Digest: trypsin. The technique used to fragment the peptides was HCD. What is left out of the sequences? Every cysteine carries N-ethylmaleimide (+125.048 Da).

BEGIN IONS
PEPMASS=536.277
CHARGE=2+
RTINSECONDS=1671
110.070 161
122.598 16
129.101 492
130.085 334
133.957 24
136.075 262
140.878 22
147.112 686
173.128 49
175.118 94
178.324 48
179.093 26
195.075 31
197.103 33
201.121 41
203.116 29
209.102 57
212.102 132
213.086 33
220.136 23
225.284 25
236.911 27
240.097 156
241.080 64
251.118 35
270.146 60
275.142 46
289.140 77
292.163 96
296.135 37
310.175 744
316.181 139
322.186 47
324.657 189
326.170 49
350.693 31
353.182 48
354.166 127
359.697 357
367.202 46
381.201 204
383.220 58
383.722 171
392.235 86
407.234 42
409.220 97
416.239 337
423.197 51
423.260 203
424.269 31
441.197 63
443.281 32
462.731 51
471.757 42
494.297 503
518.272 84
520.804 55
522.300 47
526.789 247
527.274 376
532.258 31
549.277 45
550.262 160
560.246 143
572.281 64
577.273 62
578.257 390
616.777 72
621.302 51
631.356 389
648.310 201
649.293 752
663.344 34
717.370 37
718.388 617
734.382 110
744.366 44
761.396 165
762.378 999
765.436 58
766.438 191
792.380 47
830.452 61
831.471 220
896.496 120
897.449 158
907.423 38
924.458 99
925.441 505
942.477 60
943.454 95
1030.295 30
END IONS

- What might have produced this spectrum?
  (pyro)-QELSHALYK
Estimated probability: 99%

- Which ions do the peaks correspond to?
  b7	762.378
b6	649.293
y2	310.175
y1	147.112
y6	718.388
b8	925.441
y4	494.297
y1-H2O	129.101
b5	578.257
y5	631.356
precursor-H2O^2	527.274
y6^2	359.697
y7^2	416.239
y1-NH3	130.085
Imm-Y	136.075
y7	831.471
y3	423.260
Imm-H	110.070
a5	550.262
a8	897.449
b5-H2O	560.246
y5^2	316.181
b3	354.166
a7	734.382
internal LSHA	409.220
y2-H2O	292.163
b2	241.080
b4	441.197
internal HA	209.102
a6	621.302
internal LS-CO	173.128
a3	326.170
internal HAL	322.186
b7-H2O	744.366
y7-H2O^2	407.234
y8-H2O^2	471.757
internal LS	201.121
b8-H2O	907.423
internal SHA	296.135
a2	213.086
y6-H2O^2	350.693

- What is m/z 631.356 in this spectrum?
  m/z 631.356 = y5; the last 5 residues (HALYK), charge 1+.

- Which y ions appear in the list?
  y1, y2, y3, y4, y5, y6 and y7.